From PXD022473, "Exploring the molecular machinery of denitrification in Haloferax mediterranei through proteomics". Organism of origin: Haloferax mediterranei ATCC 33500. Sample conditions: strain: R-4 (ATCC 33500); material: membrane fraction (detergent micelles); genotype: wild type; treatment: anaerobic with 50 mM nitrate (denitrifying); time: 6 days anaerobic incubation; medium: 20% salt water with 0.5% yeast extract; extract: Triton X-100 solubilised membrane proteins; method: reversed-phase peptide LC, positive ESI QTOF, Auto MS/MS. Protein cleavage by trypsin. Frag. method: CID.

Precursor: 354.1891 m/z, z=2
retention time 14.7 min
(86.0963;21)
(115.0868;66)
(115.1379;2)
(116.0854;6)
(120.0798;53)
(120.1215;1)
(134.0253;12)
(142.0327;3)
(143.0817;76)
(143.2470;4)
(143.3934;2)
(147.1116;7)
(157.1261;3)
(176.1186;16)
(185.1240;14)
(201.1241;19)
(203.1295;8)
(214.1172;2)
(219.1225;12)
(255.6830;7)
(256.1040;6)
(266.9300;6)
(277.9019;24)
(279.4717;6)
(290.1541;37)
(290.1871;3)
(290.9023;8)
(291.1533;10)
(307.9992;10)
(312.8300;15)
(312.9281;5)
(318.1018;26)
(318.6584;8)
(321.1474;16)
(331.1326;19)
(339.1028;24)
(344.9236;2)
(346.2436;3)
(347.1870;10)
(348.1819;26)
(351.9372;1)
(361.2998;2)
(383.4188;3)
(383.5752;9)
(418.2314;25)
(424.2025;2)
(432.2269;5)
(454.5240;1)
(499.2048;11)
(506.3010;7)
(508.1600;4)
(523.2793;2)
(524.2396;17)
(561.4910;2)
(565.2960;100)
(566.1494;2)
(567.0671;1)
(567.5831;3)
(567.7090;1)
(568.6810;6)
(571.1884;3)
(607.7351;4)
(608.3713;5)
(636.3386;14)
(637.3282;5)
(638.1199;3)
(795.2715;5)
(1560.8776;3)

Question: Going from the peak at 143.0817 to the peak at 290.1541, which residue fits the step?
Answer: A residue mass of 147.0684, that of phenylalanine (F), matches the observed gap of 147.0724.

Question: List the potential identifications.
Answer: AAFAAEK - 98%

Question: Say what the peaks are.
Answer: 565.2960 (y5); 143.0817 (b2); 115.0868 (a2); 120.0798 (immonium F); 290.1541 (b3); 418.2314 (y4); 636.3386 (y6); 347.1870 (y3); 147.1116 (y1); 432.2269 (b5)